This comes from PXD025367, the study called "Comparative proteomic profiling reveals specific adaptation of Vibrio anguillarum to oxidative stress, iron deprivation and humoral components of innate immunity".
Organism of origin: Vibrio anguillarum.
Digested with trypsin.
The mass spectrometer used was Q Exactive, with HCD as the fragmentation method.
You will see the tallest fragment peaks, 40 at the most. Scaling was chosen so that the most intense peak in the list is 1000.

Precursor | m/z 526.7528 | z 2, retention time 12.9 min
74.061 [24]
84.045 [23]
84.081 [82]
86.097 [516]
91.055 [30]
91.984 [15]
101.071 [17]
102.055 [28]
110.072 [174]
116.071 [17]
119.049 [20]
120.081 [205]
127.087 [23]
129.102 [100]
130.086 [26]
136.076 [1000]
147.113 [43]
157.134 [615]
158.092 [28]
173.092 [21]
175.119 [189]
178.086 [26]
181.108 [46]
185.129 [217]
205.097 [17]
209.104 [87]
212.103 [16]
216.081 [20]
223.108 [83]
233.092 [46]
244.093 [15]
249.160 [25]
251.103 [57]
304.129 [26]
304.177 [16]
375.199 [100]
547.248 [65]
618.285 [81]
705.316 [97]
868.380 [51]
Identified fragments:
136.076  immonium Y
157.134  a(2)
86.097  immonium L/I
185.129  b(2)
175.119  y(1)
375.199  y(3)
705.316  y(7)
223.108  internal YS-28
618.285  y(6)
547.248  y(5)
251.103  internal YS
868.380  y(8)
233.092  internal YS-18
158.092  y(1)-17
102.055  immonium E
84.045  immonium E-18
244.093  internal AGD
Proposed peptides: {"ALYSAGDAER": "90%"}
Molecular formula: C44H69N13O17
Matched intensity: 75%
Bonds covered: 6 of 9
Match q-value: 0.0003
Order not shown by the fragments: A1-L2, G6-D7, A8-E9